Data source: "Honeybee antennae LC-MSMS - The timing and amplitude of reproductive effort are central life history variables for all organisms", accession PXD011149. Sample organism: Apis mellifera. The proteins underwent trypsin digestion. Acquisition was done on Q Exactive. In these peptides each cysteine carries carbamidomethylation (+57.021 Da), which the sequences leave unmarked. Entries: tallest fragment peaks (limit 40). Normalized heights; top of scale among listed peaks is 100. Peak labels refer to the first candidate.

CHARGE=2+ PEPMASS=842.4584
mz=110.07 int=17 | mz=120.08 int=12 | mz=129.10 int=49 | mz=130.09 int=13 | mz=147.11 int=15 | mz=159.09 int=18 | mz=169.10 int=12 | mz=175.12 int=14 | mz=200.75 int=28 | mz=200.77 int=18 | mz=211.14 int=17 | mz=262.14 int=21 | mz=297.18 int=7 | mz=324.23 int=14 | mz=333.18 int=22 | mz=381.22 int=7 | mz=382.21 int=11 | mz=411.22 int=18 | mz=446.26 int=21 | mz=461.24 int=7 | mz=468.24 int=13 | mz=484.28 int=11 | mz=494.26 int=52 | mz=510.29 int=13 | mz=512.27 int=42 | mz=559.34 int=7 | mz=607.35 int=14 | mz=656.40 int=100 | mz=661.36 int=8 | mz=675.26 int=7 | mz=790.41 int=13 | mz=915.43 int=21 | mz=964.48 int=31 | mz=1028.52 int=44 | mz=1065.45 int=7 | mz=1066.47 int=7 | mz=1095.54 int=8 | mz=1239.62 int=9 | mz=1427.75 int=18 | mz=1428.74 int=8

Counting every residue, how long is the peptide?
16 residues.

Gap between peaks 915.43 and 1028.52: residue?
It works out to 113.09, which fits leucine or isoleucine (L/I) (residue mass 113.08).

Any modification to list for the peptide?
The answer is no.

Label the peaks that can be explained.
  147.11 y(1) +K
  262.14 y(2) +D
  333.18 y(3) +A
  446.26 y(4) +L
  559.34 y(5) +L
  656.40 y(6) +P
  1427.75 y(14)
  484.28 b(5)
  915.43 b(9)
  1028.52 b(10) +I
  129.10 y(1)-H2O
  130.09 y(1)-NH3
  324.23 int. IPL
  510.29 int. PLLAD

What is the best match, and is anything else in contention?
KQGGLGEMNIPLLADK
Conf.: 99%